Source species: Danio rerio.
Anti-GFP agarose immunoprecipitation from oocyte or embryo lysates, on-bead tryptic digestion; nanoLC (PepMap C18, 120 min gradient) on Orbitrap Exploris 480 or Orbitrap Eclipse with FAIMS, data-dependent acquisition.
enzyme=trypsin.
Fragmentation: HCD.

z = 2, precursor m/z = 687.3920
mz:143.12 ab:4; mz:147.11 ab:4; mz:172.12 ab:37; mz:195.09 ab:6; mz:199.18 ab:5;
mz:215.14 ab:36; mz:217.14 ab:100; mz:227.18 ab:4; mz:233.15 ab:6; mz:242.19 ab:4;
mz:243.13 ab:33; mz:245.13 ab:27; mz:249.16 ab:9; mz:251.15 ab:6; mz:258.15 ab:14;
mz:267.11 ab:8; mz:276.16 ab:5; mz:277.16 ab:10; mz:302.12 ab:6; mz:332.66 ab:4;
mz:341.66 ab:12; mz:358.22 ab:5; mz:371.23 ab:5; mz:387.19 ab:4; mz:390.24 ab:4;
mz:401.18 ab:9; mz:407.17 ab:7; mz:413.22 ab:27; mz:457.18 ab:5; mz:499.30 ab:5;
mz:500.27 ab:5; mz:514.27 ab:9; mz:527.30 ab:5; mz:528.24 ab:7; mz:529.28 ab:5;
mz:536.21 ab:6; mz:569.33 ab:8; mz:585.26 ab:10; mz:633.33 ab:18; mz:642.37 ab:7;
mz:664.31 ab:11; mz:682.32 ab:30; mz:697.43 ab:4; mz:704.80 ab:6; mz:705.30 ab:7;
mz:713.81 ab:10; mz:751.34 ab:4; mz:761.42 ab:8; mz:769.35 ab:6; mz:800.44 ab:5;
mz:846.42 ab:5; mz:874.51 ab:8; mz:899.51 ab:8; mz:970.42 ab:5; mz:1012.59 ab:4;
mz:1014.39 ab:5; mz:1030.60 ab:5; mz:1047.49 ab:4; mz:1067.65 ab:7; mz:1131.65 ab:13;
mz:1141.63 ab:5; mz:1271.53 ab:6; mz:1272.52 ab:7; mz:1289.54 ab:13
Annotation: y2 at 233.15, y6 at 633.33, y7 at 761.42, y8 at 874.51, y10 at 1030.60, y11 at 1131.65, b2 at 243.13, b5 at 500.27, b7^2+ at 371.23, b11 at 1141.63, y6-CH4SO at 569.33, y7-CH4SO at 697.43, y10-H2O at 1012.59, y11-CH4SO at 1067.65, a2 at 215.14, int(TGV) at 258.15, int(PGM(+15.99)) at 302.12, int(ETGV) at 387.19, int(PGM(+15.99)V) at 401.18, int(PGM(+15.99)VL) at 514.27
Peptide call: IETGVLKPGM(+15.99)VLT
Reliability: 60%
Next best: IETGVLKP(+15.99)GMVLT - 35%
From protein: Elongation factor 1-alpha (eef1a1l3, Q7ZWA1); Position in protein: 292-304; Precursor neutral mass: 1372.769 Da